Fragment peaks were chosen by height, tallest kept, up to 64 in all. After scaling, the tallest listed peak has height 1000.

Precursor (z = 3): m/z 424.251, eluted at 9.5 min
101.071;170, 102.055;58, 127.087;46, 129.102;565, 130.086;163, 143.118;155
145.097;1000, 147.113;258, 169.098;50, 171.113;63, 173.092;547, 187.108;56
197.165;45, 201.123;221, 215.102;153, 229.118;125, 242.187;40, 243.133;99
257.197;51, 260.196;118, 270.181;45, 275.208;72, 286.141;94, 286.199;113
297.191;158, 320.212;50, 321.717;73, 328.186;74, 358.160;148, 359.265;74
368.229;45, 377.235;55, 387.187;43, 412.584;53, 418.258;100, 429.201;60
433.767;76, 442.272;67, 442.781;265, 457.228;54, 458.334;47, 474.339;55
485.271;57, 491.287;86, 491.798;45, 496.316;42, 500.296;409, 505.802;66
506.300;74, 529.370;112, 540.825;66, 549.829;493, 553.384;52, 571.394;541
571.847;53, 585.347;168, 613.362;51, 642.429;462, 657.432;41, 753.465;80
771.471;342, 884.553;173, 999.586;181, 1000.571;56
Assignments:
mz,ion
147.113,y1+ +K
275.208,y2+ +K
474.339,y4+ +AK
571.394,y5+ +P
286.199,y5++
642.429,y6+ +A
321.717,y6++
771.471,y7+ +E
884.553,y8+ +L
442.781,y8++
999.586,y9+ +D
500.296,y9++
549.829,y10++ +V
585.347,y11++ +A
173.092,b2+ +TA
387.187,b4+ +VD
129.102,y1-H2O+
130.086,y1-NH3+
257.197,y2-H2O+
753.465,y7-H2O+
377.235,y7-H2O++
491.287,y9-H2O++
540.825,y10-H2O++
145.097,a2+
143.118,internal AV-CO
169.098,internal AP
171.113,internal AV
187.108,internal VD-CO
201.123,internal DL-CO
215.102,internal VD
229.118,internal DL
243.133,internal LE
286.141,internal AVD
297.191,internal PAK
328.186,internal VDL
358.160,internal DLE
368.229,internal APAK
457.228,internal VDLE
102.055,immonium E
Peptide: TAVDLEAPAKKK, secure
Modifications: none
Chemical formula: C56H99N15O18
Bonds covered: 10 of 11
Neutral mass: 1269.731 Da
Order taken from the database: A9-K10
Likely co-fragmented peptide: KIQDKQAVVLK (3+, m/z 423.93): b2+ 242.187, y2+ 260.196, y3+ 359.265, y4+ 458.334, b4+ 485.271, y5+ 529.370, b5+ 613.362, y6+ 657.432

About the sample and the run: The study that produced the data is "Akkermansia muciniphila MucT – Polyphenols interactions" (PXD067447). Biological source: Akkermansia muciniphila ATCC BAA-835. Recorded for this sample: strain: MucT (ATCC BAA-835); material: cells; medium: basal medium; treatment: vehicle control; time: 12 h. Peptides were generated by digestion with trypsin. Mass spectrometer Orbitrap Exploris 480, fragmentation HCD.